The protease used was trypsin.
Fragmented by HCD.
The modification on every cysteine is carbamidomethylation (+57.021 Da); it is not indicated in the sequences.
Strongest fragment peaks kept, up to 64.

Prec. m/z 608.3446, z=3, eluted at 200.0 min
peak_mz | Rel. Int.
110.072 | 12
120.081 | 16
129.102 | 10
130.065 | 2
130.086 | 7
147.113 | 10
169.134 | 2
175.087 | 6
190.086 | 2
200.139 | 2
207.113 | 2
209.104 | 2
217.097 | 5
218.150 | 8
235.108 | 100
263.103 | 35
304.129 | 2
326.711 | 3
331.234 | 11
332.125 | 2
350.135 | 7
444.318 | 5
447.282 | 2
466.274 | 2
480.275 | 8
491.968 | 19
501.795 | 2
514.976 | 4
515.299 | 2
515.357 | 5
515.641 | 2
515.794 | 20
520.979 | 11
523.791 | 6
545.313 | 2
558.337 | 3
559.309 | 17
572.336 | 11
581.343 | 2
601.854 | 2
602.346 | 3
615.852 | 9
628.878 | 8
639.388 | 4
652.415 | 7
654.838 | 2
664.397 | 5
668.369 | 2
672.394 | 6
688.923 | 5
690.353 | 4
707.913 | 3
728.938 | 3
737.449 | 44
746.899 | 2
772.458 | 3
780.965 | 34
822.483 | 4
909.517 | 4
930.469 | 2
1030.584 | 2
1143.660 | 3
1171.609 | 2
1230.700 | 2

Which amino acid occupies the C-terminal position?
Lysine [K].

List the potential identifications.
DFSPVLRDIQHAILAK 99%

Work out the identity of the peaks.
147.113  y1
218.150  y2
331.234  y3
444.318  y4
515.357  y5
652.415  y6
326.711  y6^2+
447.282  y8^2+
639.388  y11^2+
688.923  y12^2+
737.449  y13^2+
491.968  y13^3+
780.965  y14^2+
520.979  y14^3+
263.103  b2
350.135  b3
930.469  b8
1171.609  b10
654.838  b11^2+
690.353  b12^2+
746.899  b13^2+
129.102  y1-H2O
130.086  y1-NH3
200.139  y2-H2O
728.938  y13-NH3^2+
772.458  y14-NH3^2+
332.125  b3-H2O
235.108  a2
602.346  prec-H2O^3+
209.104  internal-HA
581.343  internal-PVLRD
110.072  H immonium
120.081  F immonium